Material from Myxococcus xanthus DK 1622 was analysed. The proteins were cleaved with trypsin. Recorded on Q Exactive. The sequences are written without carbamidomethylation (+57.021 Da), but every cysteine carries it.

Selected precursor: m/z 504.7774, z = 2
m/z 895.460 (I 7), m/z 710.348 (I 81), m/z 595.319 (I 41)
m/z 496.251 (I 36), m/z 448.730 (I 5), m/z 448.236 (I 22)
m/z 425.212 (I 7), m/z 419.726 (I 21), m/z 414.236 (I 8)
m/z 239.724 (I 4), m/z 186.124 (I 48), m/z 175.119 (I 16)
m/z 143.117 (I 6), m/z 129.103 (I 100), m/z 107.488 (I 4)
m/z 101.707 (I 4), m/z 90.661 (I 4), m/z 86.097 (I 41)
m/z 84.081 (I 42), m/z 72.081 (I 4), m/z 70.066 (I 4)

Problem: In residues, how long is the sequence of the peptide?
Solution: Residue count: 9.

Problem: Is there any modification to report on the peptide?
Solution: Modifications to report: none.

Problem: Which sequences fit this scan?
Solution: LGKDVAYSR
Reliability: very strong

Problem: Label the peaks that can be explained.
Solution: 175.119 y1, 425.212 y3, 496.251 y4, 595.319 y5, 710.348 y6, 419.726 y7++, 895.460 y8, 448.236 y8++, 414.236 b4, 143.117 a2, 186.124 internal-GK, 72.081 imm V, 84.081 imm K-NH3, 86.097 imm L/I

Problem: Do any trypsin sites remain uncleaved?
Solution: Cleavage was missed after K3, for a total of 1.

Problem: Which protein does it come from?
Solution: Antifreeze protein (MXAN_5582, Q1D0V2), residues 234 to 242.